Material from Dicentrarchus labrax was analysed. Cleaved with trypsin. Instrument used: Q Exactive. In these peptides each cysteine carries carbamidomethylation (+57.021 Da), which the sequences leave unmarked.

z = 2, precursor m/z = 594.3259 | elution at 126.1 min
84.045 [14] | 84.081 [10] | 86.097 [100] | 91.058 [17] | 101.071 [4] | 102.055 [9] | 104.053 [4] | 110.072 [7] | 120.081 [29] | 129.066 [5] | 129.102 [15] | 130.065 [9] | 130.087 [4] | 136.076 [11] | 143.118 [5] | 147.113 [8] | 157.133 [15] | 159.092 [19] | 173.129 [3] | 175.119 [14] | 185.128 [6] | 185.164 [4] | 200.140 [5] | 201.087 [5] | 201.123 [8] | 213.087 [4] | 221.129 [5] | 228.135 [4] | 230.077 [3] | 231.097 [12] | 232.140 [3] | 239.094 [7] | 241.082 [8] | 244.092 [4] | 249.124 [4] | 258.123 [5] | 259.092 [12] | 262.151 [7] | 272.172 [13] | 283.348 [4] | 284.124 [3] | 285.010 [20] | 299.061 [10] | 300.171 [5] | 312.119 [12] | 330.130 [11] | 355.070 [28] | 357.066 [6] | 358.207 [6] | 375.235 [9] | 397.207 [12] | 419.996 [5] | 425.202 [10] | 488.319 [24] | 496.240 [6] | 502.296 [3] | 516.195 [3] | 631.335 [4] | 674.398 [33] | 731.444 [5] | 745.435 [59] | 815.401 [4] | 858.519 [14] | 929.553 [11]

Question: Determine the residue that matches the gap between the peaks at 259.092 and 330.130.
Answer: A difference of 71.038 is observed; it matches alanine (A), residue mass 71.037.

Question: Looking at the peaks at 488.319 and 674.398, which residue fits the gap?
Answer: The difference is 186.079, which corresponds to tryptophan (W), residue mass 186.079.

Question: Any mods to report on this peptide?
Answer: No, none.

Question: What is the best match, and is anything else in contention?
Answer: EEAIAWLLSR (confidence 99%)

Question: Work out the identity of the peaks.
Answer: 84.045 is imm. E-H2O; 86.097 is imm. L/I; 102.055 is a1; 157.133 is AI-CO internal; 159.092 is imm. W; 173.129 is LS-CO internal; 175.119 is y1; 185.128 is AI internal; 201.087 is EA internal; 201.123 is LS internal; 231.097 is a2; 241.082 is b2-H2O; 258.123 is AW internal; 259.092 is b2; 262.151 is y2; 300.171 is WL internal; 312.119 is b3-H2O; 330.130 is b3; 358.207 is y3-NH3; 375.235 is y3; 425.202 is b4-H2O; 488.319 is y4; 496.240 is b5-H2O; 674.398 is y5; 745.435 is y6; 858.519 is y7; 929.553 is y8

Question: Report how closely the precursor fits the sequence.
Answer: Compared with the calculated m/z (594.3246), the error amounts to +2.2 ppm.

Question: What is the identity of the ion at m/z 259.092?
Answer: The peak at m/z 259.092 comes from b2, that is, the first 2 residues (EE), charge 1+.

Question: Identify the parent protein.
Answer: Anoctamin (ano10a, A0A8C4EXT7), residues 28 to 37.

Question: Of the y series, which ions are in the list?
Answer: y1, y2, y3, y4, y5, y6, y7 and y8.